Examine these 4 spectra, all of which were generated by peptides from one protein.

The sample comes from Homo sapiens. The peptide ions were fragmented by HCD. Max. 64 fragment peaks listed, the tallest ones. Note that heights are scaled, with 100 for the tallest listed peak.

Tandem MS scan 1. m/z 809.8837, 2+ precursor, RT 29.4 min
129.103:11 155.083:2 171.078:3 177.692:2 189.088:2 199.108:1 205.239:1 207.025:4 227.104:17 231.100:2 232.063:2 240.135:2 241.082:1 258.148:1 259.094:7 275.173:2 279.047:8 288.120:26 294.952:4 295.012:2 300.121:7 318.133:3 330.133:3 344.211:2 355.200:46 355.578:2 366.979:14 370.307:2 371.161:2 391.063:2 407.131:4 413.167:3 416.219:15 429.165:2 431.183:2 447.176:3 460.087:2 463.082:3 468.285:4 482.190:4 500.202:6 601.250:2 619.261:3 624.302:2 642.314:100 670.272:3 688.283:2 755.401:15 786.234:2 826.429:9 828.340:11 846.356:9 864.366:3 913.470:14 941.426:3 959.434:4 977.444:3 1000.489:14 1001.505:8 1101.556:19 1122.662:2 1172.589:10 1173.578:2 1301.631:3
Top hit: STEEATSSALPEKPGD, 0.99
Peak assignments:
  642.314 y6+
  355.200 int PEK
  288.120 y3+
  1101.556 y11+
  227.104 int PE
  755.401 y7+
  416.219 y4+
  913.470 y9+
  1000.489 y10+
  1172.589 y12+
  846.356 b9-H2O+
  826.429 y8+
  259.094 int EE
  300.121 b3-H2O+
  500.202 b5-H2O+
  959.434 b10-H2O+
  468.285 int LPEK
  447.176 b4+
  619.261 b6+
  864.366 b9+
  1301.631 y13+
  977.444 b10+
  171.078 b2-H2O+
  330.133 int EEA
  318.133 b3+
  601.250 b6-H2O+
  189.088 b2+
  231.100 int TE
  624.302 y6-H2O+
  688.283 b7-H2O+
  429.165 b4-H2O+
  431.183 int TEEA
  240.135 int EK-H2O
  155.083 int PG
  199.108 int PE-CO
  258.148 int EK
  241.082 int EE-H2O

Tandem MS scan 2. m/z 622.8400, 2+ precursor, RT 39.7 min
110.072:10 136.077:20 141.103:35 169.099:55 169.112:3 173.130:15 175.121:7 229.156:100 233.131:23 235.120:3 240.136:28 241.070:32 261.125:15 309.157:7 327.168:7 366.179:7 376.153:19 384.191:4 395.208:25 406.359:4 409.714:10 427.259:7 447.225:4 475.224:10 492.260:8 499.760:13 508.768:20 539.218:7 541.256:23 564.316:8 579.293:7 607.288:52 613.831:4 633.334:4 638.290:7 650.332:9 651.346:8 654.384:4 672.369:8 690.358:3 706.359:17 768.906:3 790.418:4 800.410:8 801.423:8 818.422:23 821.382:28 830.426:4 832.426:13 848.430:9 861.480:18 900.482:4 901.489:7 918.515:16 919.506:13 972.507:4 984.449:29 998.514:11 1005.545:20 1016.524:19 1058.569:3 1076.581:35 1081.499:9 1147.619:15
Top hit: PAASGPLSHPTPL, 0.99
Peak assignments:
  229.156 y2+
  169.099 b2+
  141.103 a2+
  1076.581 y11+
  240.136 b3+
  818.422 b9+
  508.768 b11++
  1005.545 y10+
  1016.524 b11+
  918.515 y9+
  1147.619 y12+
  499.760 b11-H2O++
  998.514 b11-H2O+
  409.714 b9++
  110.072 imm H
  800.410 b9-H2O+
  651.346 y6+
  564.316 y5+
  366.179 b5-H2O+
  427.259 y4+
  309.157 b4-H2O+
  327.168 b4+
  633.334 y6-H2O+
  384.191 b5+
  613.831 parent-H2O++
  235.120 int HP
  1058.569 y11-H2O+

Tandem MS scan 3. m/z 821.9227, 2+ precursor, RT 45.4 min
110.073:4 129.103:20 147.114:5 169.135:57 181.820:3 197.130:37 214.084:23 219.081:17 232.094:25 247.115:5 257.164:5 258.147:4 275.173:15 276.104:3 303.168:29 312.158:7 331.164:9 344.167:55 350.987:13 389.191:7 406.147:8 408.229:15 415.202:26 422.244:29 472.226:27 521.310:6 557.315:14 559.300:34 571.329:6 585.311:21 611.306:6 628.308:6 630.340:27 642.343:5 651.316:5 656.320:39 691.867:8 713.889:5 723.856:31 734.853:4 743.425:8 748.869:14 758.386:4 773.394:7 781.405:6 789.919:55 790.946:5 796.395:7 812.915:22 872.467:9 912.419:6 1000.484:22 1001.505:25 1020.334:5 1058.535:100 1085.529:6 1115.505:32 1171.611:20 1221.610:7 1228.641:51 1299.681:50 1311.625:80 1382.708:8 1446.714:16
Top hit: PVM[Oxidation]AGIGEEIAHFQK, 0.99
Peak assignments:
  1058.535 y9+
  169.135 a2+
  789.919 parent-CH4SO++
  344.167 b3+
  1228.641 y11+
  1299.681 y12+
  197.130 b2+
  559.300 y4+
  723.856 y13++
  422.244 y3+
  472.226 b5+
  630.340 y5+
  415.202 b4+
  1001.505 y8+
  812.915 parent-H2O++
  585.311 b6+
  1171.611 y10+
  129.103 y1-H2O+
  219.081 int M[Oxidation]A
  1446.714 y13+
  275.173 y2+
  408.229 b5-CH4SO+
  557.315 a6+
  748.869 b14++
  872.467 y7+
  743.425 y6+
  1382.708 y13-CH4SO+
  389.191 int M[Oxidation]AGI
  1221.610 b12+
  773.394 y14++
  611.306 b12++
  521.310 b6-CH4SO+
  247.115 int VM[Oxidation]
  257.164 y2-H2O+
  147.114 y1+
  258.147 y2-NH3+
  110.073 imm H
  276.104 int M[Oxidation]AG

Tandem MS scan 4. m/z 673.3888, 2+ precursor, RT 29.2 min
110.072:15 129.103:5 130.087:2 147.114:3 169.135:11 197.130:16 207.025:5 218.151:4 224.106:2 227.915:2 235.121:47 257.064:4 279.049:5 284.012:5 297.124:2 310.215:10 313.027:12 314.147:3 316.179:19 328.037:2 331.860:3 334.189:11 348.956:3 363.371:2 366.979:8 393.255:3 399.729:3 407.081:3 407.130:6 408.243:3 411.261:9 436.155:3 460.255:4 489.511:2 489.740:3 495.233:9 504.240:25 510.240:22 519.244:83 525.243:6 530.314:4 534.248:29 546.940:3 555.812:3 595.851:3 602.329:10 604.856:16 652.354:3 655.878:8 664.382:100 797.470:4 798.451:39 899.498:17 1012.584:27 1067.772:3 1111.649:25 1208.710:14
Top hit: HPVLTPVAANQAK, 0.99
Peak assignments:
  664.382 parent-H2O++
  235.121 b2+
  798.451 y8+
  1012.584 y10+
  1111.649 y11+
  316.179 b3-H2O+
  899.498 y9+
  197.130 int PV
  604.856 y12++
  110.072 imm H
  1208.710 y12+
  334.189 b3+
  169.135 int PV-CO
  602.329 y6+
  310.215 int PVL
  411.261 int PVLT
  129.103 y1-H2O+
  460.255 y4+
  797.470 b8-H2O+
  530.314 b5-H2O+
  218.151 y2+
  555.812 b11-H2O++
  314.147 int ANQ
  595.851 y12-H2O++
  399.729 y8++
  408.243 b8++
  147.114 y1+
  130.087 y1-NH3+

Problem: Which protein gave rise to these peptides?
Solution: Nuclear pore complex protein Nup214 (NUP214, P35658).